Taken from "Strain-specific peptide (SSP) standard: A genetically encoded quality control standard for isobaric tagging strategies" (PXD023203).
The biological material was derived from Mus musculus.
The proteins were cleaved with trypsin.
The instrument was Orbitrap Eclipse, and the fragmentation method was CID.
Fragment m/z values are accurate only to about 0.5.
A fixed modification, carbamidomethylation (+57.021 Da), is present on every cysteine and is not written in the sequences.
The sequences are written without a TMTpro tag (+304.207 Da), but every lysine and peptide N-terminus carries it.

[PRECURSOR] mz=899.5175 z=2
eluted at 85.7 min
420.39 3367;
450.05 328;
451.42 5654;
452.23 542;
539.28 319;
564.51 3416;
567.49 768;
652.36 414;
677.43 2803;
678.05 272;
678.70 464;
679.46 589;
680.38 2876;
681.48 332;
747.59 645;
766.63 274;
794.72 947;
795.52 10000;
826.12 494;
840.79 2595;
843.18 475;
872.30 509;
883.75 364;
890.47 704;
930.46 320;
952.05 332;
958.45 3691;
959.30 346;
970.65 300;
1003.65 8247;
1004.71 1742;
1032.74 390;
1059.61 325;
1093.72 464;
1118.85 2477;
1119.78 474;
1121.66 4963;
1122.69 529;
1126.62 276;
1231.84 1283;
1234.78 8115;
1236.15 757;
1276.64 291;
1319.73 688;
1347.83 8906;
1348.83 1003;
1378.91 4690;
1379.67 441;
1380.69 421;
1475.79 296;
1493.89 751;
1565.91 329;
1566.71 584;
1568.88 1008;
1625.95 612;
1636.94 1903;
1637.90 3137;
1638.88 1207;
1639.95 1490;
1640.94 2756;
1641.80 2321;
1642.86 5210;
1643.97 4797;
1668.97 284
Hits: {"DFIDYYLIK": "99%"}
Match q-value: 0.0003
Residues the ladder does not order: none
Assignments: 420.39 is b1, 451.42 is y1, 452.23 is y1 M+1, 539.28 is a2, 564.51 is y2, 567.49 is b2, 652.36 is a3, 677.43 is y3, 680.38 is b3, 681.48 is b3 M+1, 795.52 is b4, 840.79 is y4, 958.45 is b5, 959.30 is b5 M+1, 1003.65 is y5, 1004.71 is y5 M+1, 1093.72 is a6, 1118.85 is y6, 1119.78 is y6 M+1, 1121.66 is b6, 1122.69 is b6 M+1, 1231.84 is y7, 1234.78 is b7, 1319.73 is a8, 1347.83 is b8, 1348.83 is b8 M+1, 1378.91 is y8